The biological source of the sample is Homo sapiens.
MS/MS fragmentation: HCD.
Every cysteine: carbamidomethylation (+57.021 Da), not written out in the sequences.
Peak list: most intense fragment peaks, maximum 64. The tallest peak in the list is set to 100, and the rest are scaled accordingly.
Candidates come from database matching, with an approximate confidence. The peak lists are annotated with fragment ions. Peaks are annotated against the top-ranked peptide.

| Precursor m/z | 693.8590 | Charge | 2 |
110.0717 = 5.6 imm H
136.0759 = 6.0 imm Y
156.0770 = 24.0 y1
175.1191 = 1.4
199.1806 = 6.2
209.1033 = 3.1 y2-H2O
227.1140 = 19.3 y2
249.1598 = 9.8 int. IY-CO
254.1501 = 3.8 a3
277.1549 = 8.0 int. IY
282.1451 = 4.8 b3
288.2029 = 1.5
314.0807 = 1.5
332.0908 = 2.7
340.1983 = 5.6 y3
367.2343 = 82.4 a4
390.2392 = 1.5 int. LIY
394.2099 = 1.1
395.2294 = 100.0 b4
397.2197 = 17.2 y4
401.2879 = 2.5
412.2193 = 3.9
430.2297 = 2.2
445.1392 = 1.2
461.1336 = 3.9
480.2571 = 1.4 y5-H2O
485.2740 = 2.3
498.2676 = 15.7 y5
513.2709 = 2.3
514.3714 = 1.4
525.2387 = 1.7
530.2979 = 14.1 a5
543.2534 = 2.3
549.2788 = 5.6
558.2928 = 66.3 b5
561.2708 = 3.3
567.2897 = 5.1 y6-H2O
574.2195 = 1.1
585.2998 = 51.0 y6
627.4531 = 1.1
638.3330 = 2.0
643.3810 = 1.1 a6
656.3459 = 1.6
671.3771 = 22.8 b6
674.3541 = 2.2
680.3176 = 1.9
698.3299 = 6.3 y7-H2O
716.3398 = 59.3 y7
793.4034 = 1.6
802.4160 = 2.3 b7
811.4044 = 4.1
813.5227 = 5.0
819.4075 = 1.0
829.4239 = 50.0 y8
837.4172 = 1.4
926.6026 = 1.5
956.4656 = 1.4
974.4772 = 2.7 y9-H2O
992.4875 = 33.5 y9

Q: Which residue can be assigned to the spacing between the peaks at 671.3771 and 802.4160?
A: That is a gap of 131.0389, so it matches methionine (M) (residue mass 131.0405).

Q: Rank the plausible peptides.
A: [Gln->pyro-Glu]-QGLIYLMSTGLAH - high